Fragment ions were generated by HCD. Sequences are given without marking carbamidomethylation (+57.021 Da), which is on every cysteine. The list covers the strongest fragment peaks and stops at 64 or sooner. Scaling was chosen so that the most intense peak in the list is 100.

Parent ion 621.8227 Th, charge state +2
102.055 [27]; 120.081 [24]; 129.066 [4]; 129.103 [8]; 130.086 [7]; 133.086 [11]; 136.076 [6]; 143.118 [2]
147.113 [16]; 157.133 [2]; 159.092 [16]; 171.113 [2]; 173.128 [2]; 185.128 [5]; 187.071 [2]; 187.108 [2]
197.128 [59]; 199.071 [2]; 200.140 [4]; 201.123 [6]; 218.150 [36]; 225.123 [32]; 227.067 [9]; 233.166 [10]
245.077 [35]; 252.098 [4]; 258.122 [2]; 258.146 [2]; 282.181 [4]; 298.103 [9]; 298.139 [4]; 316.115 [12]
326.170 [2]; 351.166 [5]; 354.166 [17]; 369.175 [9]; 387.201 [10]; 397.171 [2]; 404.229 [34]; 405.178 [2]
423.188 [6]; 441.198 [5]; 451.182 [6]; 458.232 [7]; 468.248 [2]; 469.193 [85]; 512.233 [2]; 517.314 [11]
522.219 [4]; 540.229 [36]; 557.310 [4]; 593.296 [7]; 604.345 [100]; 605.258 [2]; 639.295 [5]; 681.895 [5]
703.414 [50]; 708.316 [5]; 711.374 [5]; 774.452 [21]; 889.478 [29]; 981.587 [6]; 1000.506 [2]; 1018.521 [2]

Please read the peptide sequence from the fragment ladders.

The neutral mass of the precursor (m/z 621.8227, 2+) is 1241.631 Da.

The y-ion series, read from the C-terminus, with a start of 19.018 (water plus a proton):
y1 147.113: +128.095 = K
y2 218.150: +71.037 = A
y3 404.229: +186.079 = W
y4 517.314: +113.085 = L/I
y5 604.345: +87.031 = S
y6 703.414: +99.069 = V
y7 774.452: +71.038 = A
y8 889.478: +115.026 = D
y9 1018.521: +129.043 = E
Remainder from the last y ion to MH+: 224.12 = an open gap

From a start of one proton (1.007), the b ions read from the N-terminal end:
b 225.123: +224.116 = an open gap
b 354.166: +129.043 = E
b 469.193: +115.027 = D
b 540.229: +71.036 = A
b 639.295: +99.066 = V

Combined: <224.116>EDAVSLWAK. These steps give only the mass of each gap. L stands for leucine or isoleucine, which have the same mass.

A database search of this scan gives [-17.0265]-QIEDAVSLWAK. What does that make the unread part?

The gap of 224.116 is [-17.0265]-QI, calculated 224.116.
The peptide's calculated mass is 1241.629 Da.

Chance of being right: 99%
Ion assignments:
- 147.113: y1
- 218.150: y2
- 404.229: y3
- 517.314: y4
- 604.345: y5
- 703.414: y6
- 774.452: y7
- 889.478: y8
- 1018.521: y9
- 225.123: b2
- 354.166: b3
- 469.193: b4
- 540.229: b5
- 639.295: b6
- 129.103: y1-H2O
- 130.086: y1-NH3
- 200.140: y2-H2O
- 201.123: y2-NH3
- 387.201: y3-NH3
- 1000.506: y9-H2O
- 451.182: b4-H2O
- 522.219: b5-H2O
- 708.316: b7-H2O
- 197.128: a2
- 326.170: a3
- 441.198: a4
- 512.233: a5
- 143.118: internal AV-CO
- 171.113: internal AV
- 187.071: internal DA
- 187.108: internal VS
- 227.067: internal ED-H2O
- 245.077: internal ED
- 258.122: internal WA
- 258.146: internal AVS
- 298.103: internal EDA-H2O
- 316.115: internal EDA
- 102.055: immonium E
- 159.092: immonium W